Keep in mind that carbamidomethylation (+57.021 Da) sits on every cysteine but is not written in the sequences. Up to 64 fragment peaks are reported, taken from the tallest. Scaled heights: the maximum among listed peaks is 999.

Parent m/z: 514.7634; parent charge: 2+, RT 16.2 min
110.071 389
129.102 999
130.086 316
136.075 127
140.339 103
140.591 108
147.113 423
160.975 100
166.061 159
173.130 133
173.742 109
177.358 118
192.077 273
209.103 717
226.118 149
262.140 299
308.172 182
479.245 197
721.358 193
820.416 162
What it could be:
- AHVMNTIDK - confident, 99%
Modified residues: none; Formula: C43H73N13O14S; Calculated monoisotopic mass: 1027.5121 Da
Marked peaks:
110.071 389 immonium H
129.102 999 y1-H2O
130.086 316 y1-NH3
136.075 127 none
140.339 103 none
140.591 108 none
147.113 423 y1
160.975 100 none
166.061 159 none
173.130 133 none
173.742 109 none
177.358 118 none
192.077 273 none
209.103 717 b2
226.118 149 none
262.140 299 y2
308.172 182 b3
479.245 197 y8++
721.358 193 y6
820.416 162 y7

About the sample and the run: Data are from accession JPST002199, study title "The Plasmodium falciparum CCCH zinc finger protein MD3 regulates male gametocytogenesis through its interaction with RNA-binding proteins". Sample details: organism: Plasmodium falciparum. The peptides come from proteins digested with trypsin. The experiment used HCD for fragmentation.